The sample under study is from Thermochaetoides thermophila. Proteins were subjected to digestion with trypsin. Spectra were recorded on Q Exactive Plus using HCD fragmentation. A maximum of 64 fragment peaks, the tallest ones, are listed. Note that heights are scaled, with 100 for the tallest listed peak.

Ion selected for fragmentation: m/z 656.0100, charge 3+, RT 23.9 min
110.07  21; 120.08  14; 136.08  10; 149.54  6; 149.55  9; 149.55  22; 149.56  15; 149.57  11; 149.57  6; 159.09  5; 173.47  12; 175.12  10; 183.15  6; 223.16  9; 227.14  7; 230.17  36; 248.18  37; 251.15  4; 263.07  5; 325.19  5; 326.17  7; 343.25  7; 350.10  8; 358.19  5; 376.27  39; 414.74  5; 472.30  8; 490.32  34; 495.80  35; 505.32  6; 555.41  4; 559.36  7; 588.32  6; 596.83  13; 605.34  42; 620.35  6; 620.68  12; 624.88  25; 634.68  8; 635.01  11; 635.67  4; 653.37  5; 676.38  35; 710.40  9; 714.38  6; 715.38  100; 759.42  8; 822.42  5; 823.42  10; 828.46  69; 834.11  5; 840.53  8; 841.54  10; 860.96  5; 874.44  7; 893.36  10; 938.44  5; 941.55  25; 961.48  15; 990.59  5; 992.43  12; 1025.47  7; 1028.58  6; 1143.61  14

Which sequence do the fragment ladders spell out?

Charge 3+ and m/z 656.0100 put the neutral mass of the precursor at 1965.008 Da.

Reading the y ions from the C-terminus, with water plus a proton (19.018) as the start:
y1 376.27: +357.25 = K(+229.16)
y2 490.32: +114.05 = N
y3 605.34: +115.02 = D
y4 676.38: +71.04 = A
y5 823.42: +147.04 = M(+15.99)
y6 938.44: +115.02 = D
y7 1025.47: +87.03 = S
Step from the final y ion to the whole peptide (MH+): 940.55 = residues not identified by this step

We read the b series from the N-terminus, starting from a proton (1.007):
b1 343.25: +342.24 = L/I with the terminal +229.16
b2 472.30: +129.05 = E
b4 715.38: +243.08 = a mass that would fit D + Q, or E + N
b5 828.46: +113.08 = L/I
b6 941.55: +113.09 = L/I
b7 1028.58: +87.03 = S
b8 1143.61: +115.03 = D

The steps fix [TMT6plex]-LE(243.08 Da)LLSDM[Oxidation]ADNK[TMT6plex], where a mass stands for residues that they leave open. Read L as L or I.

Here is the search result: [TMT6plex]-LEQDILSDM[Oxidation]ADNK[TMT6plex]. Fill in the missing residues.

243.08: QD, 243.086 by calculation
Its calculated mass is 1965.013 Da, and the precursor gives 1965.008.

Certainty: confident
Assignments: 230.17 cleaved tag | 263.07 internal DM[Oxidation] | 343.25 b1 | 350.10 internal SDM[Oxidation] | 376.27 y1 | 472.30 b2 | 490.32 y2 | 588.32 y3-NH3 | 605.34 y3 | 634.68 precursor-CH4SO+++ | 635.01 precursor-CH4SO+++ 13C | 676.38 y4 | 715.38 b4 | 759.42 y5-CH4SO | 823.42 y5 | 828.46 b5 | 874.44 y6-CH4SO | 938.44 y6 | 941.55 b6 | 961.48 y7-CH4SO | 1025.47 y7 | 1028.58 b7 | 1143.61 b8